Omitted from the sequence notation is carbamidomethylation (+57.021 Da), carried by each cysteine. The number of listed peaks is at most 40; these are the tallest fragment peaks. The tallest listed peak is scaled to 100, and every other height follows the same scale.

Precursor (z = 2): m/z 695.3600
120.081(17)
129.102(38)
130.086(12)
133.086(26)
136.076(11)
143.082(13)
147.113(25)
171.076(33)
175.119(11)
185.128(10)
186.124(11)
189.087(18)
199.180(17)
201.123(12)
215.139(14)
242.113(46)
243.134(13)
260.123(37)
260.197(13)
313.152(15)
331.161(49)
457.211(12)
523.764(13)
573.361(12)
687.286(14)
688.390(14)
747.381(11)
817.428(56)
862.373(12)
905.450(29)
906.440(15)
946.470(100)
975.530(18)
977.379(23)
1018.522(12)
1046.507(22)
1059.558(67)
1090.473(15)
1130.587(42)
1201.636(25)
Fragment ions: 147.11 [y1]; 260.20 [y2]; 573.36 [y5]; 688.39 [y6]; 817.43 [y7]; 946.47 [y8]; 1059.56 [y9]; 1130.59 [y10]; 1201.64 [y11]; 189.09 [b2]; 260.12 [b3]; 331.16 [b4]; 129.10 [y1-H2O]; 130.09 [y1-NH3]; 171.08 [b2-H2O]; 242.11 [b3-H2O]; 313.15 [b4-H2O]; 143.08 [AA internal]; 185.13 [AL internal]; 215.14 [LE-CO internal]; 243.13 [LE internal]
Proposed sequence: STAALEEDAQ[Deamidated]ILK - firm, 99%
Modified residues: deamidation on Q10; Formula: C59H100N14O24; Calculated mass: 1388.7035 Da; Mass error: +1.4 ppm; Share of listed intensity explained: 68%; Cleavages seen: 9 of 12; Observed mass: 1388.705 Da; Order not fixed by the main ion series: S1-T2, A9-I11

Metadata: The sample analysed here came from Homo sapiens. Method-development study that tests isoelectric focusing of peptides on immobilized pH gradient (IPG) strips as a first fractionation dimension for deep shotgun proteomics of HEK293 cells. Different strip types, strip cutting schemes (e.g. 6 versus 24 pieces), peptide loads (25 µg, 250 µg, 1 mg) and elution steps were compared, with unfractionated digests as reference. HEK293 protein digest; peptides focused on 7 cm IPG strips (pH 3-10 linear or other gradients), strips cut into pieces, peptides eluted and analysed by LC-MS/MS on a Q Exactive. Experimental condition: run type: fraction series; strain: HEK293; material: cells; fraction: 06. The proteins underwent trypsin digestion. Note that fragmentation was by HCD.